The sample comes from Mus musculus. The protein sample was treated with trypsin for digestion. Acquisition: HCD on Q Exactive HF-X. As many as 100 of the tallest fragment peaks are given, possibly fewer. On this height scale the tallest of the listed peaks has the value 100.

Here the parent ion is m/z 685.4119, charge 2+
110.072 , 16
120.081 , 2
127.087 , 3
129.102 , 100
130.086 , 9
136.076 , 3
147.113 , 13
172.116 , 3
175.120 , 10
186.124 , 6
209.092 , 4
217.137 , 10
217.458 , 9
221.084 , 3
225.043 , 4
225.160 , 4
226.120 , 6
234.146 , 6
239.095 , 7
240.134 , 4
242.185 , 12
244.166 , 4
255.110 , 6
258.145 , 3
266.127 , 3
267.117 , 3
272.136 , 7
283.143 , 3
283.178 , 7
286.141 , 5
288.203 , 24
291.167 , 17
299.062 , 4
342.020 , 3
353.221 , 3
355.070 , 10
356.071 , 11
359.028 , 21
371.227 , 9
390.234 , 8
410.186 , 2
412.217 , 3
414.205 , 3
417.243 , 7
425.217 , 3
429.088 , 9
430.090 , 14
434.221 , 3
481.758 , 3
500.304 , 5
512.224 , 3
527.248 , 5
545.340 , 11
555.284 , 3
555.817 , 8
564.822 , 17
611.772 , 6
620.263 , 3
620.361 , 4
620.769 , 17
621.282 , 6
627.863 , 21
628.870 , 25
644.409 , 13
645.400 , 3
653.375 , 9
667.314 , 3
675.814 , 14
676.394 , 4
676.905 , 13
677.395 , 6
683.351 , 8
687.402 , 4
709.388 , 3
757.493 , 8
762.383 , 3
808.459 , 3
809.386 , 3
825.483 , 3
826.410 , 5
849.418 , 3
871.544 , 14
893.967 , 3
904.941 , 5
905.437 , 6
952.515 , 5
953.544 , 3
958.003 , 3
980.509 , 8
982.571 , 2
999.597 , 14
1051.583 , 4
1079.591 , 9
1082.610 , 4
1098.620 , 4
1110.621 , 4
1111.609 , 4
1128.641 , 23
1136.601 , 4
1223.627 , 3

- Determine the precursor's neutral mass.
  Neutral mass: 1368.809 Da; formula: (m/z − 1.00728) × 2.

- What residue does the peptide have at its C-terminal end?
  R, that is, arginine.

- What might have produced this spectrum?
  LKEQNLVKELR
Certainty: confident

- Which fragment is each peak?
  175.120 y1+ | 288.203 y2+ | 417.243 y3+ | 545.340 y4+ | 644.409 y5+ | 757.493 y6+ | 871.544 y7+ | 999.597 y8+ | 500.304 y8++ | 1128.641 y9+ | 564.822 y9++ | 628.870 y10++ | 242.185 b2+ | 371.227 b3+ | 825.483 b7+ | 1082.610 b9+ | 982.571 y8-NH3+ | 1110.621 y9-H2O+ | 1111.609 y9-NH3+ | 555.817 y9-H2O++ | 620.361 y10-NH3++ | 225.160 b2-NH3+ | 353.221 b3-H2O+ | 709.388 b6-NH3+ | 808.459 b7-NH3+ | 676.394 precursor-H2O++ | 676.905 precursor-NH3++
Likely co-fragmented peptide: DRPVSQPSLVGSK, charge 2, m/z 685.38; its peaks: 147.113 y1+ | 234.146 y2+ | 272.136 b2+ | 291.167 y3+ | 390.234 y4+ | 683.351 b6+ | 687.402 y7+ | 980.509 b9+ | 1079.591 b10+ | 1098.620 y11+ | 1136.601 b11+